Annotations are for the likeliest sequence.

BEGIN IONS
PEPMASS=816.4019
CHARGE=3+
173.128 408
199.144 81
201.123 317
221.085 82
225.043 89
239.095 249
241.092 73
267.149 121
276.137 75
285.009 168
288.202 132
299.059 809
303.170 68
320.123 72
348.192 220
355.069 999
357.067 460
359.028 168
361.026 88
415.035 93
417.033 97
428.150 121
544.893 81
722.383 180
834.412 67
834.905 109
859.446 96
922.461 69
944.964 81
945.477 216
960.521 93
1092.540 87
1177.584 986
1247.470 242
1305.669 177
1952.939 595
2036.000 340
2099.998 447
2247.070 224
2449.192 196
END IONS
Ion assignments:
y2 +IR: 288.202
y6: 722.383
y8 +AE: 922.461
y11 +PGT: 1177.584
y12 +K: 1305.669
y15++ +SQM[Oxidation]: 834.412
y18 +GDL: 1952.939
y19 +F: 2099.998
y20 +F: 2247.070
b2 +SL: 201.123
b3 +F: 348.192
y19-CH4SO: 2036.000
a2: 173.128
int M[Oxidation]K: 276.137
int FGD: 320.123
Proposed peptides:
* SLFFGDLSQM[Oxidation]KPGTAEGFTEIR: 90%
Elemental formula: C109H167N27O35S | Calculated mass: 2446.1839 Da | Backbone bonds with an ion: 9 of 21 | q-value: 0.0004 | Precursor neutral mass: 2446.184 Da

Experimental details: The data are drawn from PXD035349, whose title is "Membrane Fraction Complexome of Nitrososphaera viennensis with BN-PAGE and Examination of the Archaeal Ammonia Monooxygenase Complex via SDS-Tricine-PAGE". This one is from Nitrososphaera viennensis EN76. Digestion enzyme: trypsin. MS used: Q Exactive HF. Where isotope peaks gave a fragment's charge, it was converted to its singly charged m/z.